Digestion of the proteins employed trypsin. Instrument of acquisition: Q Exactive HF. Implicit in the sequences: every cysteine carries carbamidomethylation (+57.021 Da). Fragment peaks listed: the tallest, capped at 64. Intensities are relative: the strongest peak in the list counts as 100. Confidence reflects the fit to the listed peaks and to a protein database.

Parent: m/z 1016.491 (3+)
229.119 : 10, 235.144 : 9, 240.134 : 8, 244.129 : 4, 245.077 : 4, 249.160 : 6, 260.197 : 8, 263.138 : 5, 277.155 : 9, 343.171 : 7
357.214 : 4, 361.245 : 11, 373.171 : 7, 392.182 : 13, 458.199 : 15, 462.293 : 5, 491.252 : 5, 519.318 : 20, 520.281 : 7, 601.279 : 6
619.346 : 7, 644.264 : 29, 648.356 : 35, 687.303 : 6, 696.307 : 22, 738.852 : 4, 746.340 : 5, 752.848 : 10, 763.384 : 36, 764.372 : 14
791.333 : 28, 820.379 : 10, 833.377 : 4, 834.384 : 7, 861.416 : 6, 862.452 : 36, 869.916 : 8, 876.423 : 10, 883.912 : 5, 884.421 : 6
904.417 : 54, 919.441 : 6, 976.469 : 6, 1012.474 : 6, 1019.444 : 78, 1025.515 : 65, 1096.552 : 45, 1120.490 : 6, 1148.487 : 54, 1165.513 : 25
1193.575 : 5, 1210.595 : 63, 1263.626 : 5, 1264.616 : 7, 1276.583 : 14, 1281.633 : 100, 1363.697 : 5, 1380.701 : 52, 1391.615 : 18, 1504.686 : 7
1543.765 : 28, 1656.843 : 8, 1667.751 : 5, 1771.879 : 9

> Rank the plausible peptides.
ADRDGEFLDEKDLYVANAYVDEGTTLK [99%]

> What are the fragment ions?
260.197  y2 +LK
361.245  y3 +T
462.293  y4 +T
519.318  y5 +G
648.356  y6 +E
763.384  y7 +D
862.452  y8 +V
1025.515  y9 +Y
1096.552  y10 +A
1210.595  y11 +N
1281.633  y12 +A
1380.701  y13 +V
1543.765  y14 +Y
1656.843  y15 +L
1771.879  y16 +D
343.171  b3 +ADR
458.199  b4 +D
644.264  b6 +GE
791.333  b7 +F
904.417  b8 +L
1019.444  b9 +D
1148.487  b10 +E
1276.583  b11 +K
1391.615  b12 +D
696.307  b12²⁺
1504.686  b13 +L
752.848  b13²⁺
1667.751  b14 +Y
834.384  b14²⁺
883.912  b15²⁺ +V
919.441  b16²⁺ +A
1193.575  y11-NH3
1263.626  y12-H2O
1264.616  y12-NH3
687.303  b12-H2O²⁺
876.423  a8
1120.490  a10
229.119  internal LD
235.144  internal YV-CO
244.129  internal KD
245.077  internal DE
249.160  internal LY-CO
263.138  internal YV
277.155  internal LY
357.214  internal KDL
373.171  internal DEK
392.182  internal DLY
491.252  internal DLYV
884.421  b15²⁺ 13C

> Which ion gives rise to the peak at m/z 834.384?
The peak at m/z 834.384 comes from b14²⁺, that is, the first 14 residues (ADRDGEFLDEKDLY), charge 2+.

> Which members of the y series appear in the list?
y2, y3, y4, y5, y6, y7, y8, y9, y10, y11, y12, y13, y14, y15 and y16.

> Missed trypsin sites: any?
Missed cleavages: 2; C-terminal to R3 and K11.

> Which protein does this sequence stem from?
50S ribosomal protein L22 (rplV, A0ACD4B4S6, Microbacterium maritypicum), residues 63 to 89.